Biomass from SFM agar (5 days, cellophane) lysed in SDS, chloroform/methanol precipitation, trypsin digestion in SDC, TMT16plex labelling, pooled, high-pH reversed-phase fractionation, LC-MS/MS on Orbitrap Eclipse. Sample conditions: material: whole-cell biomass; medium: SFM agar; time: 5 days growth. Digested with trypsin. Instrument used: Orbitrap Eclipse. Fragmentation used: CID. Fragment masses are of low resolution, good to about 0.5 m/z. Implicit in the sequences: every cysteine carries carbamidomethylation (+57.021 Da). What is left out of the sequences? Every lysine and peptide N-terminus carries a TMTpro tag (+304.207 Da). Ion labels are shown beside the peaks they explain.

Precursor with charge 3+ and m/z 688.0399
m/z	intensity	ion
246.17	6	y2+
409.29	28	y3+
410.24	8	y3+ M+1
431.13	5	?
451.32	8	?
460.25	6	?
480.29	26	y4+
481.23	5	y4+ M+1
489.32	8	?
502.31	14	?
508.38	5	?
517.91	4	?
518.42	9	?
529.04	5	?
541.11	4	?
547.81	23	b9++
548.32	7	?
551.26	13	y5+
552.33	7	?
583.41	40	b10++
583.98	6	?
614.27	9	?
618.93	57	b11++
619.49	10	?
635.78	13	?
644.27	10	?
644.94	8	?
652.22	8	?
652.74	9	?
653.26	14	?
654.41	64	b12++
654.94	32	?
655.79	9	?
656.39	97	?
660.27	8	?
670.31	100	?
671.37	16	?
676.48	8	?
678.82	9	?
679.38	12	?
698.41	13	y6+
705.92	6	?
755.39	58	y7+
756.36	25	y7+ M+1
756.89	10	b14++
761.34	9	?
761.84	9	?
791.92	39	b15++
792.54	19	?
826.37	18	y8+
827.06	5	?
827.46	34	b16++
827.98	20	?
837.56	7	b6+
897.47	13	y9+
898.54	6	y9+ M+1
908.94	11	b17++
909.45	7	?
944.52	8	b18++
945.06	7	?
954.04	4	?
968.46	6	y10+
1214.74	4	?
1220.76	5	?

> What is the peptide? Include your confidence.
GAFGTVTGVAAAGFAAYAR (prob. 99%)

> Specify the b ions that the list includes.
b6, b9, b10, b11, b12, b14, b15, b16, b17 and b18.

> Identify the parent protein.
Uncharacterized protein (KY5_0209c, A0A291Q147), residues 40 to 58.